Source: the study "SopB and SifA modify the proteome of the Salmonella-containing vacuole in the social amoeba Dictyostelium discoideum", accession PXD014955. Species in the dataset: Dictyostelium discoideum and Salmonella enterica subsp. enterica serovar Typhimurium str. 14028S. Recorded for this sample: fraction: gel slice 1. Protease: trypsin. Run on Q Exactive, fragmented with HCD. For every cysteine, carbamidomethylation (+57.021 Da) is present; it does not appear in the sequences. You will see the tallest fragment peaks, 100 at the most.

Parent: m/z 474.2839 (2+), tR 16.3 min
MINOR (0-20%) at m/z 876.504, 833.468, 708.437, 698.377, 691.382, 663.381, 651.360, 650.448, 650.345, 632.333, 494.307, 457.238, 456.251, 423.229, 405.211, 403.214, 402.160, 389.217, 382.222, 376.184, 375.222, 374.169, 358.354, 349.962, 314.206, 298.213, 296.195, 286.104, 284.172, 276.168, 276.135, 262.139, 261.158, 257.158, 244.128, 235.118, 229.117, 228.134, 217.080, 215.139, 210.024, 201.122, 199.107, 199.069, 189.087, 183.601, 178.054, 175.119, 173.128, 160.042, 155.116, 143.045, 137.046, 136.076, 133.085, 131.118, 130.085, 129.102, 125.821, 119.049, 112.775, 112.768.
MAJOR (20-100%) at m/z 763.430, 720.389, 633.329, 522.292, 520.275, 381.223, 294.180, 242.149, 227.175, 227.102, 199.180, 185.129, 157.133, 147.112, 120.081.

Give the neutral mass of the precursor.
First m/z − 1.00728, then × 2: 946.553 Da.

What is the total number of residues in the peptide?
It contains 8 residues.

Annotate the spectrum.
- 147.112: y1
- 262.139: y2
- 375.222: y3
- 522.292: y4
- 650.345: y5
- 763.430: y6
- 382.222: y6^2
- 876.504: y7
- 185.129: b2
- 298.213: b3
- 129.102: y1-H2O
- 130.085: y1-NH3
- 244.128: y2-H2O
- 632.333: y5-H2O
- 633.329: y5-NH3
- 157.133: a2
- 376.184: internal-FLD
- 389.217: internal-LQF
- 120.081: Imm-F

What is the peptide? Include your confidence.
* ALLQFLDK | 0.99

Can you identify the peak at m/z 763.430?
m/z 763.430 is identified as y6, representing the last 6 residues (LQFLDK), charge 1+.

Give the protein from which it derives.
Calcium-transporting ATPase (DDB_G0284605, Q54PE8, Dictyostelium discoideum), residues 407 to 414.

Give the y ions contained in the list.
y1, y2, y3, y4, y5, y6 and y7.

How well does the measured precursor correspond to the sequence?
Error +4.7 ppm vs. calculated m/z 474.2817.